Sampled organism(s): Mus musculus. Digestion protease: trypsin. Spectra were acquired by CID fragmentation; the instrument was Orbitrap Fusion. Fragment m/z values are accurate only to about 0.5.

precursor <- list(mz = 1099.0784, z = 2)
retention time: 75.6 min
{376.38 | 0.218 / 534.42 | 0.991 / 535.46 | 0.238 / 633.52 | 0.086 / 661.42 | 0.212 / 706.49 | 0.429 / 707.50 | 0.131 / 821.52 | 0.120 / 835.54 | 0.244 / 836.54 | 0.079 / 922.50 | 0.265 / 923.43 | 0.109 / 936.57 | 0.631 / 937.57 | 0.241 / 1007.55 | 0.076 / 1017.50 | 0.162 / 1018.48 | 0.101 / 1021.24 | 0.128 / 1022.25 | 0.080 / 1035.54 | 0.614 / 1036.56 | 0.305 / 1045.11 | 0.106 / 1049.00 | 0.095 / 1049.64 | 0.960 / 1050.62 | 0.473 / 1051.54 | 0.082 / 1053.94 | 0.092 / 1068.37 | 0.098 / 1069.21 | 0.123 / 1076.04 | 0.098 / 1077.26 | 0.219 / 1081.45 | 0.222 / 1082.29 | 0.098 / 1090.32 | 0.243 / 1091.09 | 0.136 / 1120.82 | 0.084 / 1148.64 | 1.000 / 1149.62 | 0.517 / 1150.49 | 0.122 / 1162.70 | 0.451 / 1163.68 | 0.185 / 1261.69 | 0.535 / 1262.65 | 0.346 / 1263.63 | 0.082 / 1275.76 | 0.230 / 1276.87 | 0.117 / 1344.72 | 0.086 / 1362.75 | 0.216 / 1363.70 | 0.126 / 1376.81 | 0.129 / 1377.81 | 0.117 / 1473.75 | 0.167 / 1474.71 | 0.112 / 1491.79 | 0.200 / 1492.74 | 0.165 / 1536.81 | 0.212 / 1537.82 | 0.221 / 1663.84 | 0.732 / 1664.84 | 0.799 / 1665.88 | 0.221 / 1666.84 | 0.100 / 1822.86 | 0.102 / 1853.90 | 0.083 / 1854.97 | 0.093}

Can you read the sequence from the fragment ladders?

For the precursor at m/z 1099.0784 in charge state 2+, the neutral mass is 2196.142 Da.

y ladder, starting at 19.018 for water plus a proton, read from the C-terminus:
y1 376.38: +357.36 = K(+229.16)
y3 534.42: +158.04 = a gap that fits A + S, or G + T (order open)
y5 706.49: +172.07 = a gap that fits A + T, or D + G (order open)
y6 835.54: +129.05 = E
y7 936.57: +101.03 = T
y8 1049.64: +113.07 = L/I
y9 1162.70: +113.06 = L/I
y10 1275.76: +113.06 = L/I
y11 1376.81: +101.05 = T
y12 1536.81: +160.00 = C(+57.02)
y13 1665.88: +129.07 = E
y15 1853.90: +188.02 = a gap that fits G + M, or S + T (order open)
Remaining mass between the last y ion and MH+: 343.25 = N with the terminal +229.16

Beginning at a proton (1.007), read the b ions from the N-terminus:
b? 661.42: +660.41 = an unresolved gap
b? 821.52: +160.10 = C(+57.02)
b? 922.50: +100.98 = T
b? 1035.54: +113.04 = L/I
b? 1148.64: +113.10 = L/I
b? 1261.69: +113.05 = L/I
b? 1362.75: +101.06 = T
b? 1491.79: +129.04 = E
b? 1663.84: +172.05 = a gap that fits A + T, or D + G (order open)
From the final b ion to the whole peptide (MH+ minus water): 515.30 = an unresolved gap

Together the steps give [+229.1629]-N[gap 188.02]EC[+57.0215]TLLLTE[gap 172.05][gap 158.04]K[+229.1629], with each open stretch written as its mass. L is written for L/I.

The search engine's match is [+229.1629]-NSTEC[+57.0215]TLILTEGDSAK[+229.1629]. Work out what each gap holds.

Gap 188.02 -> ST (188.080)
Gap 172.05 -> GD (172.048)
Gap 158.04 -> SA (158.069)
Whole peptide: calculated 2196.135 Da, measured 2196.142.

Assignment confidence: secure
Matched peaks:
376.38: y1 +K[+229.1629]
534.42: y3 +SA
706.49: y5 +GD
835.54: y6 +E
936.57: y7 +T
1049.64: y8 +L
1162.70: y9 +I
1275.76: y10 +L
1376.81: y11 +T
1536.81: y12 +C[+57.0215]
1665.88: y13 +E
1853.90: y15 +ST
661.42: b4
821.52: b5 +C[+57.0215]
922.50: b6 +T
1035.54: b7 +L
1148.64: b8 +I
1261.69: b9 +L
1362.75: b10 +T
1491.79: b11 +E
1663.84: b13 +GD
1017.50: b7-H2O
1344.72: b10-H2O
1473.75: b11-H2O
1007.55: a7
1090.32: prec-H2O++
535.46: y3 13C
707.50: y5 13C
836.54: y6 13C
923.43: b6 13C
937.57: y7 13C
1036.56: b7 13C
1050.62: y8 13C
1149.62: b8 13C
1163.68: y9 13C
1262.65: b9 13C
1276.87: y10 13C
1363.70: b10 13C
1377.81: y11 13C
1474.71: b11-H2O 13C
1492.74: b11 13C
1537.82: y12 13C
1664.84: b13 13C
1666.84: y13 13C
1854.97: y15 13C